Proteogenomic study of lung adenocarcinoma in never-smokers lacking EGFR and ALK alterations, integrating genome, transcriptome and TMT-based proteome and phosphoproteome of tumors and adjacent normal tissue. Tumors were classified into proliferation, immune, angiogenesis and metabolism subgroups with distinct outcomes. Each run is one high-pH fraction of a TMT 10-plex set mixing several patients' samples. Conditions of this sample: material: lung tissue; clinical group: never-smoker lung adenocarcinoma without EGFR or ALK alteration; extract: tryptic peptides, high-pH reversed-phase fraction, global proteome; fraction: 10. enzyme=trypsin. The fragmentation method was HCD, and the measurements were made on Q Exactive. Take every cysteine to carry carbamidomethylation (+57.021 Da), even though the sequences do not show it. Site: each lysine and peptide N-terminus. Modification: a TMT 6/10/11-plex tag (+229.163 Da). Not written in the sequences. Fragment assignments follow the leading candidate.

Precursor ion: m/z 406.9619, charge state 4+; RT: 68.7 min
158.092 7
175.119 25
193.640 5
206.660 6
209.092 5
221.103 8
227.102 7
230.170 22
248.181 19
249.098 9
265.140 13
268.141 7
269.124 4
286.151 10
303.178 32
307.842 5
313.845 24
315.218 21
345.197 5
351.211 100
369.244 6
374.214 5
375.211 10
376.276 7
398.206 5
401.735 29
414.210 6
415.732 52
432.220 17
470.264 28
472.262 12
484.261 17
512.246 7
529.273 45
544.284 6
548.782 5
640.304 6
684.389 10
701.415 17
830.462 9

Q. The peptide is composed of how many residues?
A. Residue count: 11.

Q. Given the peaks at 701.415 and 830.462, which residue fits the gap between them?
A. Gap 129.047: glutamate (E), residue mass 129.043.

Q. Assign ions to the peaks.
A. b4^2+ 351.211; b5^2+ 415.732; y4 529.273; y2 303.178; y1 175.119; tag ion 230.170; b4 701.415; y3 432.220; b6^2+ 484.261; y4^2+ 265.140; y2-NH3 286.151; b4-NH3 684.389; b5 830.462; y1-NH3 158.092; internal-EP 227.102; y4-NH3 512.246; y5-H2O 640.304; y3-H2O 414.210; b1^2+ 193.640; b7^2+ 548.782; internal-EP-H2O 209.092

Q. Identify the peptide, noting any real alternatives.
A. {"RLSDEHEPEQR": "almost certain, 99%"}

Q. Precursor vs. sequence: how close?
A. Computed m/z 406.9615, giving +1.0 ppm error.

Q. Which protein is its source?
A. Lariat debranching enzyme (DBR1, Q9UK59), residues 512 to 522.